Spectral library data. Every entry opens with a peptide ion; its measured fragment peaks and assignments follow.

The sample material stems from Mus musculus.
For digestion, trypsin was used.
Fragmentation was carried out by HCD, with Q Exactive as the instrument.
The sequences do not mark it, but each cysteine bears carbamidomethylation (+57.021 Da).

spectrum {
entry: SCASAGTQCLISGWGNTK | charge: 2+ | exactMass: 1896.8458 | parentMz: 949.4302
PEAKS
MZ=153.882|INT=0.025
MZ=157.061|INT=0.075
MZ=159.030|INT=0.026
MZ=159.076|INT=0.037 internal AS
MZ=183.076|INT=0.036
MZ=212.104|INT=0.040
MZ=213.032|INT=0.072
MZ=220.074|INT=0.040 a2
MZ=228.098|INT=0.361
MZ=230.077|INT=0.046
MZ=248.070|INT=0.341 b2
MZ=248.160|INT=0.103 y2
MZ=280.167|INT=0.049
MZ=319.107|INT=0.227 b3
MZ=345.175|INT=0.038 y3-NH3
MZ=362.204|INT=0.061 y3
MZ=368.156|INT=0.111
MZ=388.128|INT=0.156 b4-H2O
MZ=401.218|INT=0.059 y4-H2O
MZ=406.135|INT=0.114 b4
MZ=419.224|INT=0.343 y4
MZ=432.157|INT=0.051
MZ=457.201|INT=0.058
MZ=459.164|INT=0.136 b5-H2O
MZ=477.176|INT=0.061 b5
MZ=600.220|INT=0.050
MZ=605.305|INT=0.132 y5
MZ=617.233|INT=0.056 b7-H2O
MZ=662.325|INT=0.383 y6
MZ=732.333|INT=0.061 y7-NH3
MZ=749.222|INT=0.036
MZ=749.355|INT=1.000 y7
MZ=831.402|INT=0.059
MZ=862.443|INT=0.360 y8
MZ=884.429|INT=0.055
MZ=917.459|INT=0.053
MZ=940.445|INT=0.052
MZ=974.489|INT=0.055
MZ=975.520|INT=0.136 y9
MZ=986.995|INT=0.060
MZ=1135.558|INT=0.296 y10
MZ=1193.526|INT=0.203
MZ=1194.513|INT=0.098
MZ=1195.537|INT=0.066
MZ=1246.588|INT=0.127 y11-NH3
MZ=1263.614|INT=0.132 y11
MZ=1364.662|INT=0.150 y12
MZ=1403.670|INT=0.108 y13-H2O
MZ=1404.670|INT=0.113 y13-NH3
MZ=1421.674|INT=0.558 y13
MZ=1492.713|INT=0.239 y14
MZ=1579.768|INT=0.169 y15
MZ=1650.782|INT=0.070 y16
}
Estimated confidence: 99%